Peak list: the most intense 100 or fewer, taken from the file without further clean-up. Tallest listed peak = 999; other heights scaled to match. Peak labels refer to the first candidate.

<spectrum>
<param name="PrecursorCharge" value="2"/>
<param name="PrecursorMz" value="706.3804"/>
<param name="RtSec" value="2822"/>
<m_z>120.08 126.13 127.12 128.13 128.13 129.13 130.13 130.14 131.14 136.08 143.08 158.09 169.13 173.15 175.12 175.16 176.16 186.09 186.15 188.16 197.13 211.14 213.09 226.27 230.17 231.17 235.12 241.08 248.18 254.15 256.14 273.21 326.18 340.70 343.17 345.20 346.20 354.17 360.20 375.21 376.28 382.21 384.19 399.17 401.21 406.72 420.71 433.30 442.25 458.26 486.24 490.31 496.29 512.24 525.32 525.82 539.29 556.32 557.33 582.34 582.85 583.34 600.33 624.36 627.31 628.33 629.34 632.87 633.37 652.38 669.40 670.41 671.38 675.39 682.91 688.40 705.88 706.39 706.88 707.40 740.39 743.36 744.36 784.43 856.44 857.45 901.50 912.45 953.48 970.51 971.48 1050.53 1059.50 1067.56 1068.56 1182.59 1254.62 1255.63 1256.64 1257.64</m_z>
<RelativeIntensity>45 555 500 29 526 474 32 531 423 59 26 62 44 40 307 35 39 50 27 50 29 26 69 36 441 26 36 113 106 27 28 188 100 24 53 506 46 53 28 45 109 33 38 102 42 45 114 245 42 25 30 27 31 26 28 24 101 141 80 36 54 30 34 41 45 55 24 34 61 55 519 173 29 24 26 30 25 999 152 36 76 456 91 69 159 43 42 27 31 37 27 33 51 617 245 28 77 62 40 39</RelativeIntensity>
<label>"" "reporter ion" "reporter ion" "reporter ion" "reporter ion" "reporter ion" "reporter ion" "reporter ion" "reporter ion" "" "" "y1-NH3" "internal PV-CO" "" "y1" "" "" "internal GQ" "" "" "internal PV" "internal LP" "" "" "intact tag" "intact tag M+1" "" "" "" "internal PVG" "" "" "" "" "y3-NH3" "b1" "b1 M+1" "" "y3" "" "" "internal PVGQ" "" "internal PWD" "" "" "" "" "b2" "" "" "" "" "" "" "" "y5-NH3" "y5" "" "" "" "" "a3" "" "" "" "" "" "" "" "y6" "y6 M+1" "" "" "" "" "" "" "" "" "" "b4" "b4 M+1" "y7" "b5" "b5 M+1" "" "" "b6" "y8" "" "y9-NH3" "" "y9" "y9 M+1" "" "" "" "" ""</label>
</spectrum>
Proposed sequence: [+229.1629]-DPWDLPVGQR
Confidence: 0.99
Also possible: none in contention
Modifications: a TMT 6/10/11-plex tag on the N-terminus
Molecular formula: C61[13C]4H99N16[15N]O18
Calculated monoisotopic mass: 1410.7459 Da
Error: +0.3 ppm
Matched intensity: 64%
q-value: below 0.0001
Protein match: Carbohydrate sulfotransferase 14 (CHST14, Q8NCH0)
Organism: Homo sapiens
Observed mass: 1410.746 Da
Order taken from the database: G8-Q9

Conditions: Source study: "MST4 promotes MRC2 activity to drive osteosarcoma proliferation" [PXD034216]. Species: Homo sapiens. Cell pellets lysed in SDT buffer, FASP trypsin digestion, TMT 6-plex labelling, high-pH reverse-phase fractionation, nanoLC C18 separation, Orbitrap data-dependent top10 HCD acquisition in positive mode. Conditions of this sample: strain: SaOS-2; material: osteosarcoma cells; tmt mix: MST4 overexpression and empty vector control, three replicates each. Proteolysis was carried out with trypsin. Acquisition details: instrument Orbitrap Fusion, fragmentation HCD.